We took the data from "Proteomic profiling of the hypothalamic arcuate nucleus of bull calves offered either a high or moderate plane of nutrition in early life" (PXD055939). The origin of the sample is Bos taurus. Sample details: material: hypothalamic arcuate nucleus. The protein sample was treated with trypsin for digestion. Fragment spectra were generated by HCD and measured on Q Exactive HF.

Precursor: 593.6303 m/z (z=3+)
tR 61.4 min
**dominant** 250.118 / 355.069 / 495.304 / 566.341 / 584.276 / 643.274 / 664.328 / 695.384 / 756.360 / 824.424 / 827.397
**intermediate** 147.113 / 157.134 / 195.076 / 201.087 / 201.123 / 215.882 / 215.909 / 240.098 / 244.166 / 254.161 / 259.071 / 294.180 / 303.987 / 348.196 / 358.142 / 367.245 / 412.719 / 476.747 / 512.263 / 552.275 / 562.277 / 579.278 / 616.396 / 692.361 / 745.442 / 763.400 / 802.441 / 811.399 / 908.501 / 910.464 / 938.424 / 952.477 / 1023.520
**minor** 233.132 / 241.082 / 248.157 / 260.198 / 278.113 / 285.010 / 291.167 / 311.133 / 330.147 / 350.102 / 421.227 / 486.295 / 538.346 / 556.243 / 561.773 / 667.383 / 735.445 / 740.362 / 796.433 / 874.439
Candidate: RPLQAEEQALSM[Oxidation]DFK (99%)
PTMs: oxidation on M12 | Elemental formula: C76H123N21O26S | Explained intensity: 54% | Bonds covered: 12 of 14 | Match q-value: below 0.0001 | Protein match: Transmembrane ascorbate-dependent reductase CYB561 (CYB561, P10897) | Species: Bos taurus | Residues the ladder does not order: R1-P2, M12-D13
Fragment ions: y1 147.113; int. AE 201.087; int. LS 201.123; b4^2 248.157; b2 254.161; y2 294.180; b6^2 348.196; int. SM[Oxidation]D 350.102; b3 367.245; b7^2 412.719; b8^2 476.747; b4 495.304; b9^2 512.263; a5 538.346; y4 556.243; b5 566.341; y5-64 579.278; y5 643.274; y6-64 692.361; b6 695.384; y6 756.360; y7-64 763.400; a7 796.433; b7 824.424; y7 827.397; y8-17 938.424; b8 952.477; b9 1023.520